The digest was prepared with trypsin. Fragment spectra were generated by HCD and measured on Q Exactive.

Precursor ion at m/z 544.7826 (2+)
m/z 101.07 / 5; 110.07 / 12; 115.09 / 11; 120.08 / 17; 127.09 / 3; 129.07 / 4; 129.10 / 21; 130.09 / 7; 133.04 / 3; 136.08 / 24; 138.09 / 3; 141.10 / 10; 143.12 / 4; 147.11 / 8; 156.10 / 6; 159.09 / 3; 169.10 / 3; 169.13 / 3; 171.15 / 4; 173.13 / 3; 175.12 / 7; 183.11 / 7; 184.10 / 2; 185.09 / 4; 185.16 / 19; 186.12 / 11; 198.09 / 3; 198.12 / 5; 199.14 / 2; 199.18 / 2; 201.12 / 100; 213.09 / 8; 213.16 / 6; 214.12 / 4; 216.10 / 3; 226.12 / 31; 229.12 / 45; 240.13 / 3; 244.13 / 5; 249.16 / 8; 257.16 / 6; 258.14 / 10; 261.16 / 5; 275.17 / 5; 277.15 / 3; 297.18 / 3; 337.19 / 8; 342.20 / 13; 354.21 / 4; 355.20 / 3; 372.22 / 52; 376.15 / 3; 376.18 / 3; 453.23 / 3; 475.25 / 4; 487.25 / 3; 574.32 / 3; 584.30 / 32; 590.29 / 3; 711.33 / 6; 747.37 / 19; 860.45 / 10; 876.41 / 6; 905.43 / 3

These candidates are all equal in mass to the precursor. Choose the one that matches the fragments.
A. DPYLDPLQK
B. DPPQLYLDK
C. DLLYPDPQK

The answer is C. The counts of b and y ions that match are 4 for A, 2 for B and 10 for C.

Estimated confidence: secure, 99%
Peak annotations: 201.12 -> a2+ | 372.22 -> y3+ | 229.12 -> b2+ | 584.30 -> y5+ | 226.12 -> internal-PQ | 136.08 -> Y immonium | 129.10 -> y1-H2O+ | 747.37 -> y6+ | 342.20 -> b3+ | 258.14 -> y2-NH3+ | 860.45 -> y7+ | 249.16 -> internal-LY-CO | 147.11 -> y1+ | 213.09 -> internal-PD | 130.09 -> y1-NH3+ | 257.16 -> y2-H2O+ | 198.12 -> internal-PQ-CO | 101.07 -> Q immonium | 244.13 -> y4++ | 275.17 -> y2+ | 185.09 -> internal-PD-CO | 354.21 -> y3-H2O+ | 487.25 -> y4+ | 277.15 -> internal-LY | 355.20 -> y3-NH3+ | 376.15 -> internal-YPD